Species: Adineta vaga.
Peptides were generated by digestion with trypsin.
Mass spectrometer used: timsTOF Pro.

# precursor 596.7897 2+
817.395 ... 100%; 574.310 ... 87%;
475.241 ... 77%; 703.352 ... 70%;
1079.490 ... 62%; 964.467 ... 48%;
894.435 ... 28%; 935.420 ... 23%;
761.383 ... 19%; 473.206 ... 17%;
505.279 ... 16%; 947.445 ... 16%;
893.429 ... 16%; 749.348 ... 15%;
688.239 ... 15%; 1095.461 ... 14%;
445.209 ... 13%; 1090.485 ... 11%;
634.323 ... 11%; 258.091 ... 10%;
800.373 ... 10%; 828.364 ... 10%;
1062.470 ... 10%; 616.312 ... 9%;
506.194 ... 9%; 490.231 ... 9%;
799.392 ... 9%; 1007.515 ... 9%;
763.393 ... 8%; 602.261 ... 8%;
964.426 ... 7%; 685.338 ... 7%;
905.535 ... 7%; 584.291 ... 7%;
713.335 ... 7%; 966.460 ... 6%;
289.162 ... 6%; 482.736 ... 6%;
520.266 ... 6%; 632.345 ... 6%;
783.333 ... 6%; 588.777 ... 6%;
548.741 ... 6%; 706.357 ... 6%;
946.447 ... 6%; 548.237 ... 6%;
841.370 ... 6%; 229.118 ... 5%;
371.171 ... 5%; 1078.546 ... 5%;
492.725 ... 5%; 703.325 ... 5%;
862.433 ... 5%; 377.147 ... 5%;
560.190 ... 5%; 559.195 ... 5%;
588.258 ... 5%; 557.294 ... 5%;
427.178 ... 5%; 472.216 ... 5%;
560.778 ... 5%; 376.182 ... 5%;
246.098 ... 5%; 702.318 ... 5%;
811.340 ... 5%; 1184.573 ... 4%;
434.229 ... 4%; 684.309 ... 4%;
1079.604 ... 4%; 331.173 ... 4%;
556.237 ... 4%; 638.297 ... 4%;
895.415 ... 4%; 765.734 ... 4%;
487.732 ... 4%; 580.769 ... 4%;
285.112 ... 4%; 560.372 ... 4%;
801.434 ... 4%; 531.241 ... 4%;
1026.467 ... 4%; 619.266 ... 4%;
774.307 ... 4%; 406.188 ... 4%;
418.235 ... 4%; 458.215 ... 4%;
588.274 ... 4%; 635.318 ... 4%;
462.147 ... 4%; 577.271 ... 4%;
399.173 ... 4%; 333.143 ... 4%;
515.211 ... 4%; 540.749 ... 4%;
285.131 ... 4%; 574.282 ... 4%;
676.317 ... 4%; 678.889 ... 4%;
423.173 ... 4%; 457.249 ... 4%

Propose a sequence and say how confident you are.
{"LDFNEVWNR": "very strong"}

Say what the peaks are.
| m/z | ion |
|---|---|
| 289.162 | y2 |
| 475.241 | y3 |
| 574.310 | y4 |
| 703.352 | y5 |
| 817.395 | y6 |
| 964.467 | y7 |
| 482.736 | y7++ |
| 1079.490 | y8 |
| 229.118 | b2 |
| 490.231 | b4 |
| 619.266 | b5 |
| 458.215 | y3-NH3 |
| 685.338 | y5-H2O |
| 799.392 | y6-H2O |
| 800.373 | y6-NH3 |
| 946.447 | y7-H2O |
| 947.445 | y7-NH3 |
| 1062.470 | y8-NH3 |
| 531.241 | y8-H2O++ |
| 472.216 | b4-H2O |
| 473.206 | b4-NH3 |
| 588.274 | p-NH3++ |
| 377.147 | int(DFN) |

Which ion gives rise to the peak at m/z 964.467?
At m/z 964.467: y7, corresponding to the last 7 residues (FNEVWNR), charge 1+.